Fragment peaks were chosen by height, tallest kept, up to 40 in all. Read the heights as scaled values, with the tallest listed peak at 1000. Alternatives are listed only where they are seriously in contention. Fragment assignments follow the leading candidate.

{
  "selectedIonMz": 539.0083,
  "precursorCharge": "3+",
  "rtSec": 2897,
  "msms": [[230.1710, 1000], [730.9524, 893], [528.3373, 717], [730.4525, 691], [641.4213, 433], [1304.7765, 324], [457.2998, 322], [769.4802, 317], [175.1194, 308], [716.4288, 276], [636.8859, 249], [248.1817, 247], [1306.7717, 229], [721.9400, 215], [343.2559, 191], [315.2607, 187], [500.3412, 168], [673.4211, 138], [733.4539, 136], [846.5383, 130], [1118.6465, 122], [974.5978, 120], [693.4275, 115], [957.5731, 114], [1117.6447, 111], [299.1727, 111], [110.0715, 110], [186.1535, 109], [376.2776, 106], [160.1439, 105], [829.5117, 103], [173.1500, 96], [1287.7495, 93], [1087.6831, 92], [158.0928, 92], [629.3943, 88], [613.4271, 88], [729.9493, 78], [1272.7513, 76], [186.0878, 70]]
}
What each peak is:
| m/z | ion |
|---|---|
| 175.1194 | y1 |
| 733.4539 | y4 |
| 846.5383 | y5 |
| 974.5978 | y6 |
| 1087.6831 | y7 |
| 636.8859 | y9²⁺ |
| 343.2559 | b1 |
| 457.2998 | b2 |
| 528.3373 | b3 |
| 641.4213 | b4 |
| 769.4802 | b5 |
| 158.0928 | y1-NH3 |
| 629.3943 | y3-NH3 |
| 716.4288 | y4-NH3 |
| 829.5117 | y5-NH3 |
| 957.5731 | y6-NH3 |
| 315.2607 | a1 |
| 500.3412 | a3 |
| 613.4271 | a4 |
| 186.0878 | internal-NA |
| 299.1727 | internal-NAL |
| 230.1710 | cleaved tag |
Leading candidate: (tmt)-INALQISNK(tmt)R 0.99
Modifications: a TMT 6/10/11-plex tag on the N-terminus and a TMT 6/10/11-plex tag on K9
Intensity explained: 58%
Cleavages seen: 7 of 9
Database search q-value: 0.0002
Protein match: Nebulin (NEB, P20929)
Protein's organism: Homo sapiens
Measured neutral mass: 1614.003 Da
Residues whose order the peaks leave open: S7-K9

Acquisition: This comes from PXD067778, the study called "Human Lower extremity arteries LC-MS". This one is from Homo sapiens. Conditions of this sample: material: lower extremity artery. Proteins were subjected to digestion with trypsin. Spectra were recorded on TripleTOF 5600 using HCD fragmentation.